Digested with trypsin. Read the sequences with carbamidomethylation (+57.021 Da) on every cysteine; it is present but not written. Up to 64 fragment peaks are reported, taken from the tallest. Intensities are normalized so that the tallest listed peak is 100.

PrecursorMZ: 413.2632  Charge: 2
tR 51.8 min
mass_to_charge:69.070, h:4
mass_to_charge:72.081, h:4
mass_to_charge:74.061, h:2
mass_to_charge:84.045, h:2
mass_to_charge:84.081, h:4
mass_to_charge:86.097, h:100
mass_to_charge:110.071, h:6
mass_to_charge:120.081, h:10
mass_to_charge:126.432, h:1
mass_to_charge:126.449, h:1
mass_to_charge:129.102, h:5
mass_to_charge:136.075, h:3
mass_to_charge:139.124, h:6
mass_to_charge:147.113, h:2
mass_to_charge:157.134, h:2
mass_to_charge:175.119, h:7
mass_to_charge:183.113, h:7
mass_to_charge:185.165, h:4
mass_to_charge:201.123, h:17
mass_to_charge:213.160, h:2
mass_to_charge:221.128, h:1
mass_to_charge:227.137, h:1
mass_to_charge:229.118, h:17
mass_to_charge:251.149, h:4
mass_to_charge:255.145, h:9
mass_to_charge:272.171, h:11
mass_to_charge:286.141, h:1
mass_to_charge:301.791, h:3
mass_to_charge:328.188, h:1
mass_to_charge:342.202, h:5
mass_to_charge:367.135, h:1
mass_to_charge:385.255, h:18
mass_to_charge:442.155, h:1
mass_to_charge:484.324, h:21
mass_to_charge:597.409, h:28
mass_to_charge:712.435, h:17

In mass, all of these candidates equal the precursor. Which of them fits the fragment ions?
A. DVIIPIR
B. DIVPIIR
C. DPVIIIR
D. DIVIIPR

DIVIIPR, choice D. Matched b and y fragment ions: 3 for A, 4 for B, 1 for C and 6 for D.

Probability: 0.90
Identified fragments: y1+ = 175.119; y2+ = 272.171; y3+ = 385.255; y5+ = 597.409; b2+ = 229.118; b3+ = 328.188; y2-NH3+ = 255.145; a2+ = 201.123; int IV-CO = 185.165; int IV = 213.160; V immonium = 72.081; L/I immonium = 86.097